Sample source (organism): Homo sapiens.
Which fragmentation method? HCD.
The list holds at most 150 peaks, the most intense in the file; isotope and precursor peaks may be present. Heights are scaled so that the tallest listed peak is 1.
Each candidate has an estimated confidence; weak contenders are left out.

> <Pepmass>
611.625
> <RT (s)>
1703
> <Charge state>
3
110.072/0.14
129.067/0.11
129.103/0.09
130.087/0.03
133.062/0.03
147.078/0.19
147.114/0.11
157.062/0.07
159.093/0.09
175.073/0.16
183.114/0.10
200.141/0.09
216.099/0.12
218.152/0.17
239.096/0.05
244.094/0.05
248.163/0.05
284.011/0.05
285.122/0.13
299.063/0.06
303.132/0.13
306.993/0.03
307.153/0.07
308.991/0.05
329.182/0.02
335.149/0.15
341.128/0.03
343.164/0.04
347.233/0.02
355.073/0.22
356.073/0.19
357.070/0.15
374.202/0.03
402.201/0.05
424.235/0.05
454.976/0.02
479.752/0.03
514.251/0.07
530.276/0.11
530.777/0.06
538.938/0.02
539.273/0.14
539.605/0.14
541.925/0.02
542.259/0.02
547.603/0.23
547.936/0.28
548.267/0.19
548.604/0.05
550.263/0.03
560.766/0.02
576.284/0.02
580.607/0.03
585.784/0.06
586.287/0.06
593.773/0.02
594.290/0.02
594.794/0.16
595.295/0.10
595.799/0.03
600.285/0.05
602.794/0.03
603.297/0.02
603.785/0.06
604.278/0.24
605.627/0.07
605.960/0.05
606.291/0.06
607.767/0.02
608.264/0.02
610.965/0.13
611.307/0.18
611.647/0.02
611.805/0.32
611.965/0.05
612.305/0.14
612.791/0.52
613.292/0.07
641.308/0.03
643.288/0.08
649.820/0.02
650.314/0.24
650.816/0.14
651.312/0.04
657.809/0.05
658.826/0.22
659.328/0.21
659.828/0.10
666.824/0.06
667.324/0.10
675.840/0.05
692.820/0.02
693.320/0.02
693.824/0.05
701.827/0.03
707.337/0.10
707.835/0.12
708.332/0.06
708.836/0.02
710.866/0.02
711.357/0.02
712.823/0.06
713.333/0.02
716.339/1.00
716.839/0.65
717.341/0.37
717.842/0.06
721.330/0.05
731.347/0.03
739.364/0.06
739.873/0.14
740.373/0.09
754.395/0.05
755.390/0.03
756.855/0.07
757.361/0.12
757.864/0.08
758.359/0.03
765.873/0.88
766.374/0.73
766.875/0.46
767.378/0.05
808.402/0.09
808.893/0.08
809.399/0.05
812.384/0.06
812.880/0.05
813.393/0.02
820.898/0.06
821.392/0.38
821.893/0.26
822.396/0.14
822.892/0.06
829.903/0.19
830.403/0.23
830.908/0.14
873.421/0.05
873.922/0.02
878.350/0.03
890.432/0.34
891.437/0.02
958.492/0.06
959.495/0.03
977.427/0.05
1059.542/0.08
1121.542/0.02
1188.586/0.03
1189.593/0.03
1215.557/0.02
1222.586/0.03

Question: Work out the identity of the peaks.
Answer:
147.114: y1
218.152: y2
754.395: y6
958.492: y8
479.752: y8^2
1059.542: y9
530.276: y9^2
1188.586: y10
594.794: y10^2
658.826: y11^2
716.339: y12^2
765.873: y13^2
829.903: y14^2
873.421: y15^2
175.073: b2
303.132: b3
402.201: b4
129.103: y1-18
130.087: y1-17
200.141: y2-18
329.182: y3-18
649.820: y11-18^2
650.314: y11-17^2
707.337: y12-18^2
757.361: y13-17^2
820.898: y14-18^2
821.392: y14-17^2
157.062: b2-18
285.122: b3-18
147.078: a2
605.627: p-18^3
216.099: int(SQ)
244.094: int(DQ)
343.164: int(QVD)
110.072: immonium H
530.777: y9^2+i
595.295: y10^2+i
595.799: y10^2+2i
605.960: p-18^3+i
606.291: p-18^3+2i
650.816: y11-17^2+i
651.312: y11-17^2+2i
659.328: y11^2+i
659.828: y11^2+2i
707.835: y12-18^2+i
708.332: y12-18^2+2i
708.836: y12-18^2+3i
716.839: y12^2+i
717.341: y12^2+2i
717.842: y12^2+3i
757.864: y13-17^2+i
758.359: y13-17^2+2i
766.374: y13^2+i
766.875: y13^2+2i
767.378: y13^2+3i
821.893: y14-17^2+i
822.396: y14-17^2+2i
822.892: y14-17^2+3i
830.403: y14^2+i
830.908: y14^2+2i
873.922: y15^2+i
959.495: y8+i
1189.593: y10+i

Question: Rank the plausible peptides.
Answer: SSQVDQETGFNRHEAK
Confidence in the match: 0.99
Competing matches: none

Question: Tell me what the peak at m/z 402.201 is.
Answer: At m/z 402.201: b4, corresponding to the first 4 residues (SSQV), charge 1+.

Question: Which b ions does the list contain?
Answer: b2, b3 and b4.

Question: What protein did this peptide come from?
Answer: E3 ubiquitin-protein ligase Praja-2 (PJA2, O43164), residues 324 to 339.